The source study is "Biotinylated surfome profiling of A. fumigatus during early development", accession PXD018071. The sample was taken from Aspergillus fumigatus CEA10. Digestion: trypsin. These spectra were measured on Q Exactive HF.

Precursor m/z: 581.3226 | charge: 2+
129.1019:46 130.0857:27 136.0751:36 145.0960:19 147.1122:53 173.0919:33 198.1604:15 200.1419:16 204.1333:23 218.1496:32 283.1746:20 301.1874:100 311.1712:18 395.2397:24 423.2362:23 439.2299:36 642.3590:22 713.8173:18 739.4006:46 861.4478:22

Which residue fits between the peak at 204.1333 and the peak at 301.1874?
Between the peaks lies a gap of 97.0541, matching proline (P), for which the residue mass is 97.0528.

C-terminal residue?
The residue is lysine (K).

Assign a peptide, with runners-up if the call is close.
- TALHPGGVQPGK, 99%

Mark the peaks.
y(1) +K at 147.1122; y(2) +G at 204.1333; y(3) +P at 301.1874; y(7) at 642.3590; y(8) +P at 739.4006; b(2) +TA at 173.0919; b(4) +LH at 423.2362; b(9) at 861.4478; y(1)-18 at 129.1019; y(1)-17 at 130.0857; y(3)-18 at 283.1746; a(2) at 145.0960; a(4) at 395.2397; int(PGGV) at 311.1712; int(PGGVQ) at 439.2299

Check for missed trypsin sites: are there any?
No.

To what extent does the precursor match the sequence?
The theoretical m/z is 581.3224, which gives an error of +0.4 ppm.